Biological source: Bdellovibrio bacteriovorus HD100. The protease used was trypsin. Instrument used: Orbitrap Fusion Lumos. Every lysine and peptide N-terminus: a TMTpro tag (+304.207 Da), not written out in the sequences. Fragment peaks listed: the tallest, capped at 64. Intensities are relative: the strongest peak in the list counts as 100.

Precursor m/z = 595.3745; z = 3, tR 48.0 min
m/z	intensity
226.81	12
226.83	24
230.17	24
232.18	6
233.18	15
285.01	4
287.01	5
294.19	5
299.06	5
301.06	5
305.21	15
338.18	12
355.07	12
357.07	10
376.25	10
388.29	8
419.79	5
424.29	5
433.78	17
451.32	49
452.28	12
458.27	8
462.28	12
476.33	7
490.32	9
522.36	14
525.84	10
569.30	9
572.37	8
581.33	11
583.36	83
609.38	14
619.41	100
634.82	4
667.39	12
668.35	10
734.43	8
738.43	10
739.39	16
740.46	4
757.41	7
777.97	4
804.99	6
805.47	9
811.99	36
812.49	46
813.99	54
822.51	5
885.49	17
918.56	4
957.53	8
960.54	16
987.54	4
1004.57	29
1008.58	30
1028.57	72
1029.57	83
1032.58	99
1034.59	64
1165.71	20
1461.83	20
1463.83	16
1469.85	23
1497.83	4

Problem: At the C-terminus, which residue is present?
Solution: Lysine, K.

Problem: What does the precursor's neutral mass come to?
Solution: The calculation (m/z − 1.00728) × 3 returns 1783.102 Da.

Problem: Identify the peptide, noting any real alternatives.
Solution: EIAKDPAK (0.90) / EIKADPAK (0.05)
The order of two neighbouring residues is in doubt.

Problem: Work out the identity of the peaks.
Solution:
305.21 → tag ion
451.32 → y1
522.36 → y2
525.84 → b4(2+)
583.36 → b5(2+)
619.41 → y3
734.43 → y4
1165.71 → b5

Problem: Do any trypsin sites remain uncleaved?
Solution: Total missed: 1 (after K4).